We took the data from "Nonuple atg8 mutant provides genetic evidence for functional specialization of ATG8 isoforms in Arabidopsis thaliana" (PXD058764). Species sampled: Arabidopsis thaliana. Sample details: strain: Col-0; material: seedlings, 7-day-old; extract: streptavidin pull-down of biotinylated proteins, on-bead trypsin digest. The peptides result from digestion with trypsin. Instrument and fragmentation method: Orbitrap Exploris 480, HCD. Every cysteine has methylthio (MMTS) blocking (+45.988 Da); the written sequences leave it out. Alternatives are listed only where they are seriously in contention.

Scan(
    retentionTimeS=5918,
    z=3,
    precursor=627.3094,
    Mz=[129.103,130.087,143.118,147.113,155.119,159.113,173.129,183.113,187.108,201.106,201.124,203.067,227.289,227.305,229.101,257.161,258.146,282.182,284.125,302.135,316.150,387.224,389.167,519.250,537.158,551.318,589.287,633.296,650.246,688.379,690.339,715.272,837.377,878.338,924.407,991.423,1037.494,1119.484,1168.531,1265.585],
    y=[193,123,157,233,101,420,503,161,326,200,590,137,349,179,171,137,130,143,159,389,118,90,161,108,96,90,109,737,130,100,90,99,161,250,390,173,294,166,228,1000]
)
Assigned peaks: y(1)-H2O+ (129.103), y(1)-NH3+ (130.087), y(1)+ (147.113), int. SV-CO (159.113), a(2)+ (173.129), b(2)-H2O+ (183.113), int. SV (187.108), int. PM-CO (201.106), b(2)+ (201.124), int. SD (203.067), int. PM (229.101), y(2)-H2O+ (257.161), y(2)-NH3+ (258.146), b(3)-H2O+ (282.182), int. VSD-H2O (284.125), int. VSD (302.135), int. SDL (316.150), b(4)+ (387.224), int. SVSD (389.167), y(8)++ (519.250), int. SCHY (537.158), y(4)+ (551.318), y(10)++ (633.296), y(5)+ (688.379), int. PMLSCH (715.272), y(6)+ (837.377), y(7)+ (924.407), y(8)+ (1037.494), y(9)+ (1168.531), y(10)+ (1265.585)
Match: LSVSDLPMLSCHYIQK (confidence 0.99)
Modifications: only the fixed ones
Molecular formula: C82H134N20O24S3
Precursor mass error: +1.2 ppm
Share of listed intensity explained: 82%
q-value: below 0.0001
Precursor neutral mass: 1878.906 Da
Residues whose order the peaks leave open: L1-S2, V3-S4, D5-L6, Y13-Q15